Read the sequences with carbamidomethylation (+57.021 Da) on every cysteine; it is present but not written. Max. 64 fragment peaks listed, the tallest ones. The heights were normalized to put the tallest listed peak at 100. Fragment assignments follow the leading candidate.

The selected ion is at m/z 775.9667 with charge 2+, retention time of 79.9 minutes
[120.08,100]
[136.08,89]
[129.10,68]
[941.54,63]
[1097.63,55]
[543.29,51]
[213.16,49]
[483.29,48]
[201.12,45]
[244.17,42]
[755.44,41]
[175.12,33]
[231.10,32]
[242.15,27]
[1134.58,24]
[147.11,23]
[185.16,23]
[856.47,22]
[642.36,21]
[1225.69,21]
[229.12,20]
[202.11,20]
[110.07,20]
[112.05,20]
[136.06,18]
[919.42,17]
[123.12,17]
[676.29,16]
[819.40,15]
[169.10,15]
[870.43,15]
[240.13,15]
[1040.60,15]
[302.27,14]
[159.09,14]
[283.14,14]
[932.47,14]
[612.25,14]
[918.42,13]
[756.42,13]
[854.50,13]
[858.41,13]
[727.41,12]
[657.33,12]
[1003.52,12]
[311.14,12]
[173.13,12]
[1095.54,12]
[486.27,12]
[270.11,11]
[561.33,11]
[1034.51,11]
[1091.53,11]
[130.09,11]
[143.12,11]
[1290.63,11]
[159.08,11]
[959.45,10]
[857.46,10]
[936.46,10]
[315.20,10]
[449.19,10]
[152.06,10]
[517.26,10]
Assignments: {"175.12": "y(1) +R", "486.27": "y(4) +PVD", "543.29": "y(5) +G", "642.36": "y(6) +V", "755.44": "y(7) +L", "941.54": "y(9) +SV", "1097.63": "y(11) +GV", "1225.69": "y(12) +Q", "213.16": "b(2) +VL", "185.16": "a(2)"}
Assignment: VLLQGVSVLVGPVDR - very strong, 99%
PTMs: none; Formula: C70H123N19O20; Monoisotopic mass: 1549.9192 Da; Cleavages seen: 9 of 14; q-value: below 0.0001; Protein: Chorein N-terminal domain-containing protein (Esi_0094_0094, D7G938); Residues: 56-70; Order not fixed by the main ion series: V1-L2, G5-V6, S7-V8, P12-D14

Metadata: This sample is of Ectocarpus siliculosus origin. Experimental condition: strain: Ec32; material: histones from isolated nuclei; extract: acid-extracted histones, SDS-PAGE gel band, protease digest. Protein cleavage by trypsin. The spectra come from Q Exactive HF-X, and fragmentation was by HCD.